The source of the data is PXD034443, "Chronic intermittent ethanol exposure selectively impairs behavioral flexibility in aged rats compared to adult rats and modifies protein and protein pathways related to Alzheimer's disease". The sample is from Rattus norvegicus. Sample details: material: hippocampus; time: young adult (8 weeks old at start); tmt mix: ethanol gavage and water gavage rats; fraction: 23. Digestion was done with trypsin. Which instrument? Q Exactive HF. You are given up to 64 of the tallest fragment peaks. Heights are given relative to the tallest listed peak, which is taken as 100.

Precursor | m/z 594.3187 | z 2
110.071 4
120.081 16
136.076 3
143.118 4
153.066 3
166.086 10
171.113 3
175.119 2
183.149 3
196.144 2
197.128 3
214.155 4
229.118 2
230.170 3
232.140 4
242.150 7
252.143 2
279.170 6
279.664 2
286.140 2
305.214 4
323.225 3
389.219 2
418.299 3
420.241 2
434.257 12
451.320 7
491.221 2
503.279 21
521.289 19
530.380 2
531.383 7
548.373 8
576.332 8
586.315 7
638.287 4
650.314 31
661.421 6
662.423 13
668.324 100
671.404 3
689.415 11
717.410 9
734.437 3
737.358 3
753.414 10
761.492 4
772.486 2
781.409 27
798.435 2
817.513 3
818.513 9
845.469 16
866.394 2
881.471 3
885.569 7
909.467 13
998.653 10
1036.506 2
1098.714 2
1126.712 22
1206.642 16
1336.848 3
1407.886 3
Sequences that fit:
- [TMTpro]-ESM[Oxidation]IQLF [very high]
Modifications: a TMTpro tag on the N-terminus and oxidation on M3
Molecular formula: C47[13C]7H87N9[15N]2O16S
Precursor error: -0.0 ppm
Intensity explained: 59%
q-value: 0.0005
Observed mass: 1186.623 Da
Annotation: 120.08 = immonium F; 166.09 = y1; 214.16 = internal IQ-CO; 242.15 = internal IQ; 279.17 = y2; 305.21 = cleaved tag; 389.22 = y3-H2O; 434.26 = b1; 503.28 = b2-H2O; 521.29 = b2; 650.31 = b3-H2O; 668.32 = b3; 717.41 = b4-CH4SO; 737.36 = y6-NH3; 753.41 = a4; 781.41 = b4; 845.47 = b5-CH4SO; 881.47 = a5; 909.47 = b5